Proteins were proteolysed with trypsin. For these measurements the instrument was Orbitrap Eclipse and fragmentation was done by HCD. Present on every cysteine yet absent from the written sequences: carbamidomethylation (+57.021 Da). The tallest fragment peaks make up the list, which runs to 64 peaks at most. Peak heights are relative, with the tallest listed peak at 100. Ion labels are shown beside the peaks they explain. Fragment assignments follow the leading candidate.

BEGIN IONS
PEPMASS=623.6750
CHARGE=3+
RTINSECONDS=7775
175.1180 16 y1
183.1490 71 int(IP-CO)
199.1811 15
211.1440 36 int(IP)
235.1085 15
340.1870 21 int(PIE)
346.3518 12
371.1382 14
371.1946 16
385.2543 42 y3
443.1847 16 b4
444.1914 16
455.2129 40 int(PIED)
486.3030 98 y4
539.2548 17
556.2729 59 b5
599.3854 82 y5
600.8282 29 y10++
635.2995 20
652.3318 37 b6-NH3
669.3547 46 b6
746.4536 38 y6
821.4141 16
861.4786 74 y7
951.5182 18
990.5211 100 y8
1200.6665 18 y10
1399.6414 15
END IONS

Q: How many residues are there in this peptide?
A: 16 residues in total.

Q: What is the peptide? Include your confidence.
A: ANQELIPIEDFITPLR
Estimated confidence: very strong, 99%

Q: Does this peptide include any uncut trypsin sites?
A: No.

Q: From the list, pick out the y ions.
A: y1, y3, y4, y5, y6, y7, y8 and y10.

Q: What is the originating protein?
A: Large ribosomal subunit protein mL40 (Mrpl40, G3HEN4), residues 78 to 93.